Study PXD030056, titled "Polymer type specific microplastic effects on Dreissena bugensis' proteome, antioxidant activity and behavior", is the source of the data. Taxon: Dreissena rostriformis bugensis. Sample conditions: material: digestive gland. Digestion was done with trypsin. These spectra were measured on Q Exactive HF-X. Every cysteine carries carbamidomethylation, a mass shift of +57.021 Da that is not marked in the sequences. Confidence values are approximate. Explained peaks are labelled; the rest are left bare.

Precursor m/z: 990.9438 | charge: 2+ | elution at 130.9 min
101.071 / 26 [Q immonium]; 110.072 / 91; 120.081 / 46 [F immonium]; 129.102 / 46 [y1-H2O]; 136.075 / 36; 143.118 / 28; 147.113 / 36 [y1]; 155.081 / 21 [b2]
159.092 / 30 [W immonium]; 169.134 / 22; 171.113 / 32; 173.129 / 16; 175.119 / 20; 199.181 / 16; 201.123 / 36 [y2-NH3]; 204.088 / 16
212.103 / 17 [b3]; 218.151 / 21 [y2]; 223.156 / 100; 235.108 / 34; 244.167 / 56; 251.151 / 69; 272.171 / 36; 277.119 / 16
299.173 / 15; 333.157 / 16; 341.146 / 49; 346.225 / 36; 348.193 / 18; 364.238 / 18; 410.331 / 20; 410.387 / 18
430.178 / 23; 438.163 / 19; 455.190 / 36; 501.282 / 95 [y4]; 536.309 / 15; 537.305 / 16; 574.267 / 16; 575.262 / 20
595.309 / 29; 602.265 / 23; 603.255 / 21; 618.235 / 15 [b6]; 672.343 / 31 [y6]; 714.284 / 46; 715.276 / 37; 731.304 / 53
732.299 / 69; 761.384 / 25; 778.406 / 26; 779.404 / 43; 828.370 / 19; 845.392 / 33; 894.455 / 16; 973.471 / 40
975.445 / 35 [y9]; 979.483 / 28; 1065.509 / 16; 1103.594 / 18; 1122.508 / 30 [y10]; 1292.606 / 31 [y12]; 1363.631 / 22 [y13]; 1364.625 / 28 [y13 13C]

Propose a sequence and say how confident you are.
1. GPGMQM(+15.99)AGIFGMDGNPWAK (good)
2. GPGM(+15.99)QMAGIFGMDGNPWAK (speculative)

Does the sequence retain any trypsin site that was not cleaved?
No missed cleavages.

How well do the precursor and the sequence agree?
We calculate m/z 990.9419, so the error is +1.9 ppm.